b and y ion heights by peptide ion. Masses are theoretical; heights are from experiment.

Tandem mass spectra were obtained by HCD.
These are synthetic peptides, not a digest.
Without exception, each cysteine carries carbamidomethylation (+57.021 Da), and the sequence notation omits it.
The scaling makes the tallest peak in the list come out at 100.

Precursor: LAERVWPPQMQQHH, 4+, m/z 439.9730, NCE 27
ion at 156.077, 75 y1 / ion at 185.128, 23 b2 / ion at 275.130, 21 y4 2+ / ion at 293.136, 17 y2 / ion at 334.824, 11 y8 3+ / ion at 340.650, 7 y5 2+
ion at 378.214, 22 b6 2+ / ion at 421.194, 7 y3 / ion at 426.740, 38 b7 2+ / ion at 453.206, 42 y7 2+ / ion at 470.272, 7 b4 / ion at 501.732, 100 y8 2+
ion at 524.921, 5 y12 3+ / ion at 539.296, 4 b9 2+ / ion at 548.600, 23 y13 3+ / ion at 549.253, 35 y4 / ion at 569.341, 22 b5 / ion at 680.293, 75 y5
ion at 755.420, 64 b6 / ion at 808.352, 8 y6 / ion at 905.405, 50 y7

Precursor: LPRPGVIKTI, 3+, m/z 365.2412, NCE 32
ion at 132.102, 22 y1 / ion at 233.150, 58 y2 / ion at 310.698, 1 b6 2+ / ion at 361.245, 18 y3 / ion at 364.239, 2 y7 2+ / ion at 367.240, 13 b7 2+
ion at 442.290, 3 y8 2+ / ion at 474.329, 4 y4 / ion at 481.811, 10 b9 2+ / ion at 490.816, 23 y9 2+ / ion at 521.319, 9 b5 / ion at 620.388, 100 b6
ion at 727.471, 5 y7 / ion at 733.472, 4 b7

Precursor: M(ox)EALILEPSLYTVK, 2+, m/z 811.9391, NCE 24
ion at 147.113, 2 y1 / ion at 246.181, 2 y2 / ion at 277.085, 50 b2 / ion at 347.229, 7 y3 / ion at 348.122, 100 b3 / ion at 404.234, 1 y7 2+
ion at 461.206, 90 b4 / ion at 468.755, 1 y8 2+ / ion at 510.292, 11 y4 / ion at 574.291, 54 b5 / ion at 581.840, 1 y10 2+ / ion at 623.376, 6 y5
ion at 638.382, 1 y11 2+ / ion at 673.900, 1 y12 2+ / ion at 687.375, 16 b6 / ion at 710.408, 2 y6 / ion at 807.461, 66 y7 / ion at 816.417, 15 b7
ion at 913.470, 1 b8 / ion at 936.504, 42 y8 / ion at 1000.502, 1 b9 / ion at 1049.588, 91 y9 / ion at 1113.586, 1 b10 / ion at 1162.672, 50 y10
ion at 1275.756, 25 y11 / ion at 1346.793, 13 y12 / ion at 1377.697, 1 b12 / ion at 1475.836, 1 y13

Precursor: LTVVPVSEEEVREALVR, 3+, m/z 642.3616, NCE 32
ion at 175.119, 6 y1 / ion at 215.139, 8 b2 / ion at 274.187, 1 y2 / ion at 294.179, 1 y5 2+ / ion at 314.207, 5 b3 / ion at 387.271, 1 y3
ion at 413.276, 2 b4 / ion at 421.764, 2 y7 2+ / ion at 458.309, 1 y4 / ion at 486.285, 1 y8 2+ / ion at 550.807, 2 y9 2+ / ion at 587.351, 1 y5
ion at 658.844, 8 y11 2+ / ion at 708.378, 5 y12 2+ / ion at 756.904, 100 y13 2+ / ion at 806.439, 18 y14 2+ / ion at 842.521, 1 y7 / ion at 855.973, 18 y15 2+
ion at 906.497, 4 y16 2+ / ion at 954.514, 1 b9